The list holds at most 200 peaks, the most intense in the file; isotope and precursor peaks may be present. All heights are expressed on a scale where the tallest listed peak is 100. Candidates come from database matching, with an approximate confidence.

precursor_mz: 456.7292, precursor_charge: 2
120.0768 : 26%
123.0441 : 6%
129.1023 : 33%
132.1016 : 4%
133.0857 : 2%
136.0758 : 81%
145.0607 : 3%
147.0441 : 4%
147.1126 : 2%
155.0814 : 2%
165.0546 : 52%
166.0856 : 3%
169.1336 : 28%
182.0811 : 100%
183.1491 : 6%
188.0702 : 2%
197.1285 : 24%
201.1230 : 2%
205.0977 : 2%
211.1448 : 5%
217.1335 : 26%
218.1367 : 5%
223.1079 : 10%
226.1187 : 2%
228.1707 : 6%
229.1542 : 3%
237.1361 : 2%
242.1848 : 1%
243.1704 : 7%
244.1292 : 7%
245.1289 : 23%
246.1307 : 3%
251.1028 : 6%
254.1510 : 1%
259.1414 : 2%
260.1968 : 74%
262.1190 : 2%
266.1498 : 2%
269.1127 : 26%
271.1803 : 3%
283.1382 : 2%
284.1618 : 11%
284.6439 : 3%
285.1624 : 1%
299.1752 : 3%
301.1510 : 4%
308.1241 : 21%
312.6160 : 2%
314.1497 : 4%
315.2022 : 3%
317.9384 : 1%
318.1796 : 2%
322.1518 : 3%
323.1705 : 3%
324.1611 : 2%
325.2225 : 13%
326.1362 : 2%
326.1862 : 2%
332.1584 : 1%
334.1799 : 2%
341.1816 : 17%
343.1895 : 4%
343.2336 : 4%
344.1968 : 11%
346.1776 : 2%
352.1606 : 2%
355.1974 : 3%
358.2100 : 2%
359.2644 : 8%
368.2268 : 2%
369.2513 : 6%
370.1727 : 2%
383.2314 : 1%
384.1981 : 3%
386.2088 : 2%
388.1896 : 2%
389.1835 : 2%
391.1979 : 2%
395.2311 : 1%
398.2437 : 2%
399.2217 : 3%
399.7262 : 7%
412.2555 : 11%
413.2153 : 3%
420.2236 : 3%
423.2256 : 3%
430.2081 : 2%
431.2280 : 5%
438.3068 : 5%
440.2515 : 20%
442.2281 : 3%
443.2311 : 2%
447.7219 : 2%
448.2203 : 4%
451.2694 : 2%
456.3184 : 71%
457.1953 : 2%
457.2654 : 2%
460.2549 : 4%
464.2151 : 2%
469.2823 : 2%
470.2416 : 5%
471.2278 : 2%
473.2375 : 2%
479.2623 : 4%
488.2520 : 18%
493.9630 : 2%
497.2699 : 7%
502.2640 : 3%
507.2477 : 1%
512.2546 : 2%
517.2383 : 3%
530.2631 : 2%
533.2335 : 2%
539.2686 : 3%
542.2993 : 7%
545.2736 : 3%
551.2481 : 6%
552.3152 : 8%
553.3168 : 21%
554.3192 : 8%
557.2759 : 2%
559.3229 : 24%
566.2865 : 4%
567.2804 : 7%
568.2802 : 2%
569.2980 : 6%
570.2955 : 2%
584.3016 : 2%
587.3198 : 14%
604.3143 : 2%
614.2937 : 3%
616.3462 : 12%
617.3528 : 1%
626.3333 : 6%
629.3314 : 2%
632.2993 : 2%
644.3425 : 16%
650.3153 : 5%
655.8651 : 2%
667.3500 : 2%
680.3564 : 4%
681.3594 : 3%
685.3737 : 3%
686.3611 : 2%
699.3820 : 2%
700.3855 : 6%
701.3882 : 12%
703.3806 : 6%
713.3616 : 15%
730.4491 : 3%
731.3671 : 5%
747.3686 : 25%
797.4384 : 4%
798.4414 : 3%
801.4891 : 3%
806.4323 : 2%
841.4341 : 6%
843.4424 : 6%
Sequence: FPVSGVGSY (confident, 98%)
PTMs: none | Share of listed intensity explained: 49% | Cleavages seen: 7 of 8 | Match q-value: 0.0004 | Protein: Sorting nexin-29 (SNX29, Q8TEQ0) | Location: 403-411 | Order taken from the database: F1-P2
What each peak is: 182.0811 y1, 269.1127 y2, 326.1362 y3, 245.1289 b2, 344.1968 b3, 431.2280 b4, 488.2520 b5, 587.3198 b6, 644.3425 b7, 731.3671 b8, 251.1028 y2-H2O, 308.1241 y3-H2O, 464.2151 y5-H2O, 551.2481 y6-H2O, 650.3153 y7-H2O, 747.3686 y8-H2O, 326.1862 b3-H2O, 413.2153 b4-H2O, 470.2416 b5-H2O, 626.3333 b7-H2O, 713.3616 b8-H2O, 217.1335 a2, 460.2549 a5, 559.3229 a6, 616.3462 a7, 703.3806 a8, 447.7219 p-H2O²⁺, 448.2203 p-NH3²⁺, 145.0607 internal SG, 169.1336 internal PV-CO, 197.1285 internal PV, 226.1187 internal VSG-H2O, 244.1292 internal VSG, 266.1498 internal PVS-H2O, 284.1618 internal PVS, 301.1510 internal SGVG, 341.1816 internal PVSG, 440.2515 internal PVSGV, 497.2699 internal PVSGVG, 136.0758 immonium Y, 218.1367 a2 M+1, 246.1307 b2 M+1, 285.1624 internal PVS M+1, 617.3528 a7 M+1

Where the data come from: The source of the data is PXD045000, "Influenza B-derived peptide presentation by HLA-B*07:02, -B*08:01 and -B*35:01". Source organism: Homo sapiens. Conditions of this sample: strain: C1R.B*35:01; material: B-lymphoblastoid cells; genotype: transfected with HLA-B*35:01; treatment: uninfected; extract: HLA class I peptides immunopurified with W6/32 antibody; fraction: pool 6. A protease was not used on the sample before the peptides were measured. Instrument = Q Exactive.